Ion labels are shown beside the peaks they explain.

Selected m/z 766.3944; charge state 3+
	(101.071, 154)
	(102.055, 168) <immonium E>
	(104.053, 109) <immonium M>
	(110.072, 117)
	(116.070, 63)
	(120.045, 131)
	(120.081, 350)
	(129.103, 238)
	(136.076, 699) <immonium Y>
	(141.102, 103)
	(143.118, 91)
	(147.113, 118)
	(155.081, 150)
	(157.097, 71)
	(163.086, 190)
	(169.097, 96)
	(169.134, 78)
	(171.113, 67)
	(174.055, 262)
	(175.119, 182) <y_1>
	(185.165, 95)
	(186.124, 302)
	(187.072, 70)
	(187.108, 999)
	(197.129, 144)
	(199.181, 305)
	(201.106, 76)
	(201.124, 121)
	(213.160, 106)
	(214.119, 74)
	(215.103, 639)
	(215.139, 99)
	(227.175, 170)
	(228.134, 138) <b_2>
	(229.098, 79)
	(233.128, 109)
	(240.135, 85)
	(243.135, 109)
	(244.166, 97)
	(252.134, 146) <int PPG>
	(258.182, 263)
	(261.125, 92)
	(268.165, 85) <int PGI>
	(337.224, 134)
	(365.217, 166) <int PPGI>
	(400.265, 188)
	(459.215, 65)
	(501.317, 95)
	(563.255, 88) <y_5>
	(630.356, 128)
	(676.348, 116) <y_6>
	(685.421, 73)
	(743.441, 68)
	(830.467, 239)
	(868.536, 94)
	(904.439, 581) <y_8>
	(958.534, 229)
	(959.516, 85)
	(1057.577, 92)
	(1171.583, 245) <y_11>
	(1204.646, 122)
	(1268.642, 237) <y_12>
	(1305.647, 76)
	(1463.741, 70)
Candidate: LNAEDIIPYPPGIPMIMAGER, fairly confident, 90%
PTMs: none | Precursor error: +0.8 ppm | Explained intensity: 27% | Bond coverage: 7 of 20 | From protein: Uncharacterized protein YaaO (yaaO, P37536) | Position in protein: 421-441 | Precursor neutral mass: 2296.161 Da

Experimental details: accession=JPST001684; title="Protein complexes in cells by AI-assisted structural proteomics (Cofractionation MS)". The sample originates from Bacillus subtilis subsp. subtilis str. 168. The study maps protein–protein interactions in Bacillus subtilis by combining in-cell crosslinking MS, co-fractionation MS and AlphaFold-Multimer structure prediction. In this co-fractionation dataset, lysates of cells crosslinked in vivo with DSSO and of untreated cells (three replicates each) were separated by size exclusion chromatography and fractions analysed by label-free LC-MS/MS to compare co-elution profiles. The sample: strain: 168. Digestion: trypsin. The measurements were made on Q Exactive.